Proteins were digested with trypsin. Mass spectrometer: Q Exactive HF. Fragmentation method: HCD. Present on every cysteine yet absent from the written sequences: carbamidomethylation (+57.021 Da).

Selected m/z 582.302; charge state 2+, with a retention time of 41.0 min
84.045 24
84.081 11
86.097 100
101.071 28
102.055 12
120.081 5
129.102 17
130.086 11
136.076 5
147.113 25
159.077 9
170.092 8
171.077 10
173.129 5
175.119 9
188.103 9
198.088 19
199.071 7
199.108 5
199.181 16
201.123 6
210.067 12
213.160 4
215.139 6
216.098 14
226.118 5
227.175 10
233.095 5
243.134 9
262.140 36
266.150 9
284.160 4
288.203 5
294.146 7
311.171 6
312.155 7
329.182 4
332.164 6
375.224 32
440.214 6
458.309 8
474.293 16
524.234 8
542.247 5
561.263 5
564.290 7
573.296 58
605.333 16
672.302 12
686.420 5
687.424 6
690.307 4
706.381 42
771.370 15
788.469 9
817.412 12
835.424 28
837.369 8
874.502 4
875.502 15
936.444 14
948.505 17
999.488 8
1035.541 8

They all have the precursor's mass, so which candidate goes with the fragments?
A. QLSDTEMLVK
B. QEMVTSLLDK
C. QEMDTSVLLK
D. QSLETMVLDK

Answer: D (QSLETMVLDK).

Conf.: confident, 99%
Interpreted peaks: imm. E-H2O = 84.045, imm. K-NH3 = 84.081, imm. L/I = 86.097, a1 = 101.071, imm. E = 102.055, y1-H2O = 129.102, y1-NH3 = 130.086, y1 = 147.113, int SL-CO = 173.129, a2 = 188.103, b2-H2O = 198.088, b2-NH3 = 199.071, int SL = 201.123, int VL = 213.160, int LE-CO = 215.139, b2 = 216.098, int TM = 233.095, int LE = 243.134, y2 = 262.140, b3-H2O = 311.171, b3-NH3 = 312.155, b3 = 329.182, int TMV = 332.164, y3 = 375.224, b4-H2O = 440.214, y4 = 474.293, b5-NH3 = 542.247, prec-H2O^2 = 573.296, y5 = 605.333, b6-H2O = 672.302, b6 = 690.307, y6 = 706.381, b7-H2O = 771.370, y7-H2O = 817.412, y7 = 835.424, y8 = 948.505, b9-H2O = 999.488, y9 = 1035.541